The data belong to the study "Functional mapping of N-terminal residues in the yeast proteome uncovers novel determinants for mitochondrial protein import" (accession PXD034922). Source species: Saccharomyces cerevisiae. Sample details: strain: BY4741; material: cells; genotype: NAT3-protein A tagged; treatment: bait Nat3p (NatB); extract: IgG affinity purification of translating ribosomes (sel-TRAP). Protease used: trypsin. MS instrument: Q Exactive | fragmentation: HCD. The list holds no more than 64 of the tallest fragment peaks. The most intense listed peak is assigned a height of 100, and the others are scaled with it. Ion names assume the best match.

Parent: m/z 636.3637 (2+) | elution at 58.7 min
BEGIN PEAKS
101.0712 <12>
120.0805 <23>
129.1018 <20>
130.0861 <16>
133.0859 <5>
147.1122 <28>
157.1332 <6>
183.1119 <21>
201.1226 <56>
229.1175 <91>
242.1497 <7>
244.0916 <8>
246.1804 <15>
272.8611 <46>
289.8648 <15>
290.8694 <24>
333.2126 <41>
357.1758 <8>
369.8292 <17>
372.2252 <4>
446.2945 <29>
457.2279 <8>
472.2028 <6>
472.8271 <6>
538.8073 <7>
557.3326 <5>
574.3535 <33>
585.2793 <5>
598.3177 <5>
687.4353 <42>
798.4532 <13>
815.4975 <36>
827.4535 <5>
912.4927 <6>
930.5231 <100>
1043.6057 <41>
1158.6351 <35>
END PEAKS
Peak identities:
* 147.1122 = y1
* 246.1804 = y2
* 333.2126 = y3
* 446.2945 = y4
* 574.3535 = y5
* 687.4353 = y6
* 815.4975 = y7
* 930.5231 = y8
* 1043.6057 = y9
* 1158.6351 = y10
* 229.1175 = b2
* 457.2279 = b4
* 129.1018 = y1-18
* 130.0861 = y1-17
* 557.3326 = y5-17
* 201.1226 = a2
* 242.1497 = int. QL
* 244.0916 = int. DQ
* 357.1758 = int. IDQ
* 472.2028 = int. DIDQ
* 101.0712 = imm. Q
Shortlist:
- LDIDQLQLSVK, probability 0.99
Mods: none
Explained intensity: 75%
Cleavages seen: 10 of 10
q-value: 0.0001
Species: Saccharomyces cerevisiae
Observed mass: 1270.713 Da